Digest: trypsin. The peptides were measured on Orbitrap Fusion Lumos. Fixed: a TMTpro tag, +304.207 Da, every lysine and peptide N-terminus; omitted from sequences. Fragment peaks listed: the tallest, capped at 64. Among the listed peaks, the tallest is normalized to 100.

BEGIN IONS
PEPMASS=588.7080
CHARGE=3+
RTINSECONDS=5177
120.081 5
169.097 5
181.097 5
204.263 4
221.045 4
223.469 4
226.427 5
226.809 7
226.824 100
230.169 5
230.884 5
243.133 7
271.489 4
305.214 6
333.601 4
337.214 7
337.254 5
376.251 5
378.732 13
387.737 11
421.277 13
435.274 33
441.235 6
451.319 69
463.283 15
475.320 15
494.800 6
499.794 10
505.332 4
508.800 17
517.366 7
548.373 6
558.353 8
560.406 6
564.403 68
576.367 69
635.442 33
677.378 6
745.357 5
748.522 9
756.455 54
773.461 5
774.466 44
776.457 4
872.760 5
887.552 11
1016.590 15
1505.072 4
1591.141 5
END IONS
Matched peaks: 243.133 = int(IE); 305.214 = cleaved tag; 376.251 = b1; 441.235 = int(PTIE); 451.319 = y1; 463.283 = b2; 548.373 = a3; 558.353 = b3-H2O; 564.403 = y2; 576.367 = b3; 635.442 = y3; 748.522 = y4; 756.455 = b5-H2O; 774.466 = b5; 887.552 = b6; 1016.590 = b7
Peptide matches:
* ASLPTIELALK - 99%
Modified residues: only the fixed ones
Elemental formula: C69[13C]14H144N14[15N]4O22
Precursor neutral mass: 1763.102 Da
Order taken from the database: P4-T5